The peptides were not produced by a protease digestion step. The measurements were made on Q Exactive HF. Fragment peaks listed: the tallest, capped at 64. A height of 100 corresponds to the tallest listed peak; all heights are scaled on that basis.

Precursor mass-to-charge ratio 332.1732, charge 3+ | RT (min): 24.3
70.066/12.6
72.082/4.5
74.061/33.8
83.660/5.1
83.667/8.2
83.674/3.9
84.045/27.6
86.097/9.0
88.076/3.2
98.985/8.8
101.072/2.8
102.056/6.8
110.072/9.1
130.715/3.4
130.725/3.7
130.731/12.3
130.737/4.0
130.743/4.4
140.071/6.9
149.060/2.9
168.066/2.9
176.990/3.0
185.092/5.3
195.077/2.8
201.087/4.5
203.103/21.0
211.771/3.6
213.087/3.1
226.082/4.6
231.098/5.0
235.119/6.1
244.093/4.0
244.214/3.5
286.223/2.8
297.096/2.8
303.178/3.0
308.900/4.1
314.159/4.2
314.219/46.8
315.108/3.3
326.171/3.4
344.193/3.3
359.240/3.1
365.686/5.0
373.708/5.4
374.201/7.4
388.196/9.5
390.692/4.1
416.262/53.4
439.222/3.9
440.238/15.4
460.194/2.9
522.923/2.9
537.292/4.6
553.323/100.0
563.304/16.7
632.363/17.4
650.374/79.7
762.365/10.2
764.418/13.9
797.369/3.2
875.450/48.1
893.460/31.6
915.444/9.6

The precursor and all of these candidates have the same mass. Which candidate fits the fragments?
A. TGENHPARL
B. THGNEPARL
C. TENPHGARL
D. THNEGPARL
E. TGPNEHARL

C, i.e. TENPHGARL.

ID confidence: very strong, 99%
Annotation: 553.323 y5; 650.374 y6; 416.262 y4; 875.450 y8-H2O; 74.061 a1; 893.460 y8; 84.045 imm E-H2O; 203.103 a2; 764.418 y7; 70.066 imm P; 110.072 imm H; 86.097 imm L/I; 374.201 y7-NH3++; 102.056 imm E; 235.119 int PH; 231.098 b2; 226.082 int EN-H2O; 244.093 int EN; 326.171 prec-H2O+++; 213.087 b2-H2O; 359.240 y3